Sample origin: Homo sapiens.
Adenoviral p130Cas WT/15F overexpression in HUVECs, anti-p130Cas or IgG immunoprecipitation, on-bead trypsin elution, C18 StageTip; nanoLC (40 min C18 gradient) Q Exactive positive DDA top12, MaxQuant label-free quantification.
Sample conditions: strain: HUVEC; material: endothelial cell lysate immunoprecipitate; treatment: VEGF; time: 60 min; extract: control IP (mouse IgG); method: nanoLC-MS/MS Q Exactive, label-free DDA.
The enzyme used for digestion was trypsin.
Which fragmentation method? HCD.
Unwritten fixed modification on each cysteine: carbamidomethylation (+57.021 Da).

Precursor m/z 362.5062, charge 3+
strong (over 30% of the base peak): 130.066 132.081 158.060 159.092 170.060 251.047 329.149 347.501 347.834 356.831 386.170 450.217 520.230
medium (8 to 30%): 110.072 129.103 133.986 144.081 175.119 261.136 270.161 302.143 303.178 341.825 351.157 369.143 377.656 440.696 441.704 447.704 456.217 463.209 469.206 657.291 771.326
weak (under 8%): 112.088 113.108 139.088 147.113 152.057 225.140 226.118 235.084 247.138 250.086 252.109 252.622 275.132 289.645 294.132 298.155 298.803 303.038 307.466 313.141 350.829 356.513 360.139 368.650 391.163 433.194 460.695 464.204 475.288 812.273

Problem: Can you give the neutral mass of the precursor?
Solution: Result 1084.497 Da; calc: (m/z − 1.00728) × 3.

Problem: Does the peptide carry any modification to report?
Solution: None to report.

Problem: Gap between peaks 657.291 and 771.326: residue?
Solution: The observed gap, 114.035, agrees with the residue mass of asparagine (N), 114.043.

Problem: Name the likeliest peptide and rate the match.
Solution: {"WKNHGCQR": 0.90}

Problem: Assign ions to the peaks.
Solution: 110.072 H immonium; 112.088 R-NH3 immonium; 159.092 W immonium; 175.119 y1+; 252.109 y4-NH3++; 275.132 b4-NH3++; 298.155 b2-NH3+; 303.178 y2+; 329.149 y5++; 356.831 parent-NH3+++; 377.656 y6-NH3++; 386.170 y6++; 441.704 y7-NH3++; 450.217 y7++; 463.209 y3+; 520.230 y4+; 657.291 y5+; 771.326 y6+

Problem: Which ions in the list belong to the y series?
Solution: y1, y2, y3, y4, y5, y6 and y7.

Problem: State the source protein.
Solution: Protein-glutamine gamma-glutamyltransferase 2 (TGM2, P21980), residues 264 to 271.

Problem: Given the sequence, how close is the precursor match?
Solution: Calc. m/z 362.5068, error -1.6 ppm.